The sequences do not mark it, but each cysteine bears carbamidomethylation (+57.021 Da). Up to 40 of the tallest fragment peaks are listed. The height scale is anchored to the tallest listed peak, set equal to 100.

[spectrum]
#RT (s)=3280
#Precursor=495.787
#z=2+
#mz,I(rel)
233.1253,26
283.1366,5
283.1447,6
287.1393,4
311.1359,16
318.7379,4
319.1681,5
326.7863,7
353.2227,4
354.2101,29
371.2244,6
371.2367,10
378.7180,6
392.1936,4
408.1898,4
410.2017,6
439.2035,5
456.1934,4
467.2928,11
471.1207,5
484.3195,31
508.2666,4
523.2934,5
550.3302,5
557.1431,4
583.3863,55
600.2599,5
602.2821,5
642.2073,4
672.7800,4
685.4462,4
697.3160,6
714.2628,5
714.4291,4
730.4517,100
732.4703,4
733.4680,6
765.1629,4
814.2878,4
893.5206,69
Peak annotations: {"y3+": 371.2367, "y4+": 484.3195, "y5+": 583.3863, "y6+": 730.4517, "y7+": 893.5206, "b3+": 408.1898, "y3-NH3+": 354.2101, "y4-NH3+": 467.2928, "a2+": 233.1253, "YF internal": 311.1359, "YFV internal": 410.2017}
Proposed peptide: PYFVLPVR (confidence 0.99)
Modifications: none
Intensity explained: 72%

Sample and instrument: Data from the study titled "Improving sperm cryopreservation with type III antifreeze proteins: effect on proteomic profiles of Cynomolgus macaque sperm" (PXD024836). Sample details: organism: Macaca fascicularis; material: sperm. The protein sample was treated with trypsin for digestion. Analysis was carried out on timsTOF Pro.